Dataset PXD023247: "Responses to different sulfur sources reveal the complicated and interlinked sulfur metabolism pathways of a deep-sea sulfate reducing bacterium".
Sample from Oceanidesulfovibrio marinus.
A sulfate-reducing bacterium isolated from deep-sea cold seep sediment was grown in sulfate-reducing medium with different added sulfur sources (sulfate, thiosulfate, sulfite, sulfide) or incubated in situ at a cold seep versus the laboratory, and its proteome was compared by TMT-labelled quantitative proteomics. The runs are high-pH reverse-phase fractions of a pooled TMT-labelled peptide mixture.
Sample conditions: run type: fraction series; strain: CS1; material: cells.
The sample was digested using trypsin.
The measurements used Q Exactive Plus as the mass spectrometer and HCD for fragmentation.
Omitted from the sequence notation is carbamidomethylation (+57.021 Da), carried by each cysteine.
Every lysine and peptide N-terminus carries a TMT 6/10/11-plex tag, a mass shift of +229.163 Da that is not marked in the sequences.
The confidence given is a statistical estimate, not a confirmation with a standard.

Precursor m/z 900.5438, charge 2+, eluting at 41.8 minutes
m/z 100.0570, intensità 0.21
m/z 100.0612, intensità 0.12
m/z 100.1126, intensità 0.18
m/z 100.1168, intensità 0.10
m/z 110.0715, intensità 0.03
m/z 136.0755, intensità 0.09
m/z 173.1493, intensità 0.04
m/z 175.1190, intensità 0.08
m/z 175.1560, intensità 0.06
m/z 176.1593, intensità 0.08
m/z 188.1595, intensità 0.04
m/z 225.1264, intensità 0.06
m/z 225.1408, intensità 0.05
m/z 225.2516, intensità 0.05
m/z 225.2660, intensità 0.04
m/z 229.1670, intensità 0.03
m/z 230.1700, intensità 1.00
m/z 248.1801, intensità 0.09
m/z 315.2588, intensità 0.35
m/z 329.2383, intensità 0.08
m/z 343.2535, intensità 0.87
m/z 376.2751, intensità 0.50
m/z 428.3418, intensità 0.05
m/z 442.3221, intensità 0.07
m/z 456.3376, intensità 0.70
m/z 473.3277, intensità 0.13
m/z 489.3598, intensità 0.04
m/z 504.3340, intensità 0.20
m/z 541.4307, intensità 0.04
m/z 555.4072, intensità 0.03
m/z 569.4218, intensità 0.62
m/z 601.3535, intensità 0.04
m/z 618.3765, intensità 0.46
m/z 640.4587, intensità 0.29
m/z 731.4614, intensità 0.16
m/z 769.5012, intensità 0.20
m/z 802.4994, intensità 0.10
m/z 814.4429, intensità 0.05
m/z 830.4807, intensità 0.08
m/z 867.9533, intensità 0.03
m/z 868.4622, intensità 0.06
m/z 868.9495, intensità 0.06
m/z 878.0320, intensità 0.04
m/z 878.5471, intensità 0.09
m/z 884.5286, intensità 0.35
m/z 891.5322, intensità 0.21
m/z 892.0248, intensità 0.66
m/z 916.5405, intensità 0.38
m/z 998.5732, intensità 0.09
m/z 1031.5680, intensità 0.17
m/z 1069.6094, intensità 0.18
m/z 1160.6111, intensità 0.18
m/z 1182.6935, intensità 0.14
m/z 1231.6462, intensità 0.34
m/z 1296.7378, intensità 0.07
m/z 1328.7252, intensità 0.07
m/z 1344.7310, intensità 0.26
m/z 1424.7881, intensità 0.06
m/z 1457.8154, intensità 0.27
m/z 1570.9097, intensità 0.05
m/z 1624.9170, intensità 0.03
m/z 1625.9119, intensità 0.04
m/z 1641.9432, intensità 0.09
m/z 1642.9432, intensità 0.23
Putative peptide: ILLAEDNAINQK
Estimated probability: 90%
Modifications: only the fixed ones
Elemental formula: C74[13C]8H140N18[15N]2O24
Cleavages seen: 11 of 11
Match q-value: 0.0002
Measured neutral mass: 1799.073 Da
Residues the ladder does not order: none
Labelled peaks: 230.1700 [intact tag], 315.2588 [a1], 343.2535 [b1], 376.2751 [y1], 428.3418 [a2], 456.3376 [b2], 504.3340 [y2], 541.4307 [a3], 569.4218 [b3], 601.3535 [y3-NH3], 618.3765 [y3], 640.4587 [b4], 731.4614 [y4], 769.5012 [b5], 802.4994 [y5], 884.5286 [b6], 891.5322 [p-H2O^2], 892.0248 [p-NH3^2], 916.5405 [y6], 998.5732 [b7], 1031.5680 [y7], 1069.6094 [b8], 1160.6111 [y8], 1182.6935 [b9], 1231.6462 [y9], 1296.7378 [b10], 1344.7310 [y10], 1424.7881 [b11], 1457.8154 [y11]